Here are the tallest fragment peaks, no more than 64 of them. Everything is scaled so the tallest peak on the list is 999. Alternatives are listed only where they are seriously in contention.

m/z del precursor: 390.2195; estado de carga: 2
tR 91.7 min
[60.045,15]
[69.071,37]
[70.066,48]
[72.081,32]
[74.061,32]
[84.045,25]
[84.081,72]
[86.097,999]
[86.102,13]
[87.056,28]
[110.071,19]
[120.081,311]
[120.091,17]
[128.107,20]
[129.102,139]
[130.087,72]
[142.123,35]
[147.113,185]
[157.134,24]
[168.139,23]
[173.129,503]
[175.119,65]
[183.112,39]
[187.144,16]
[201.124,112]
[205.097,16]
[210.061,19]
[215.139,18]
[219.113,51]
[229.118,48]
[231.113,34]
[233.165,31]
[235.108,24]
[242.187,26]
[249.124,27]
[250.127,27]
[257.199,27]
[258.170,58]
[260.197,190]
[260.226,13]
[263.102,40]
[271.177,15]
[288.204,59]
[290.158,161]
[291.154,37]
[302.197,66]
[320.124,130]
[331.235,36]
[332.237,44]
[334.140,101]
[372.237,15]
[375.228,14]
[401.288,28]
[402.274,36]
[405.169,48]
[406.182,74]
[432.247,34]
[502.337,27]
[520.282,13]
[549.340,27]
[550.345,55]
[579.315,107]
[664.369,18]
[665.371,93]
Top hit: SLFGDLK (weak, 45%); else SLFGDIK (weak, 45%)
Leucine and isoleucine cannot be told apart here.
Precursor neutral mass: 778.424 Da
Identified fragments (best match): 60.045 is a1 | 84.081 is imm. K-NH3 | 86.097 is imm. L/I | 120.081 is imm. F | 129.102 is y1-H2O | 130.087 is y1-NH3 | 147.113 is y1 | 173.129 is a2 | 183.112 is b2-H2O | 201.124 is b2 | 205.097 is internal-FG | 242.187 is y2-H2O | 260.197 is y2 | 290.158 is y5 2+ | 320.124 is internal-FGD | 375.228 is y3 | 432.247 is y4 | 579.315 is y5
Further peaks fit a co-eluting peptide: IDFAALK (2+), giving 229.118 is b2 | 331.235 is y3 | 402.274 is y4 | 549.340 is y5 | 664.369 is y6

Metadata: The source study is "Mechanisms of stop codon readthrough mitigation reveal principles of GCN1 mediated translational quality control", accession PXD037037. The study's record names Caenorhabditis elegans and Homo sapiens. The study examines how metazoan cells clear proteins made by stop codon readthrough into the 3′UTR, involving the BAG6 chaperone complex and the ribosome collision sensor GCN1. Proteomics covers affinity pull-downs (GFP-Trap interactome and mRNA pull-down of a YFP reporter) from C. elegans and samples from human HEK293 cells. The proteins underwent trypsin digestion. Note that the data were acquired on Q Exactive HF with HCD fragmentation.